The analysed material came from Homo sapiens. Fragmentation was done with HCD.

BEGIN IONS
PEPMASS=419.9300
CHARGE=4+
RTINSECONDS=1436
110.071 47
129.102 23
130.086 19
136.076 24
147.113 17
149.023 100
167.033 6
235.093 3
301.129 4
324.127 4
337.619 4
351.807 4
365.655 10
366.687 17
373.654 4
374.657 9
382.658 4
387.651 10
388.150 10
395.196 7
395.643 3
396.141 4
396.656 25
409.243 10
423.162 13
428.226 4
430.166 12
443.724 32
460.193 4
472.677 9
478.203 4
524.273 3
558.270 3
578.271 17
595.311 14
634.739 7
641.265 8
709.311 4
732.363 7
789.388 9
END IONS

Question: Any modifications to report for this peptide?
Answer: Yes. Modification entry: carbamylation on the N-terminus and carbamidomethylation on C6.

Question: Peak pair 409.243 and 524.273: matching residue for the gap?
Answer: Spacing 115.030 -> aspartate (D), residue mass 115.027.

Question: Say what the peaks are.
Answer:
| m/z | ion |
|---|---|
| 147.113 | y(1) +K |
| 409.243 | y(3) +YV |
| 524.273 | y(4) +D |
| 595.311 | y(5) +A |
| 732.363 | y(6) +H |
| 366.687 | y(6)^2+ |
| 789.388 | y(7) +G |
| 395.196 | y(7)^2+ |
| 443.724 | y(8)^2+ +P |
| 396.141 | b(6)^2+ |
| 634.739 | b(11)^2+ |
| 129.102 | y(1)-H2O |
| 130.086 | y(1)-NH3 |
| 578.271 | y(5)-NH3 |
| 324.127 | internal HAD |
| 478.203 | internal PGHAD |
| 641.265 | internal PGHADY |
| 110.071 | imm(H) |
| 136.076 | imm(Y) |

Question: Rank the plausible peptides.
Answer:
  [+43.0058]-YAHTDC[+57.0215]PGHADYVK - 0.90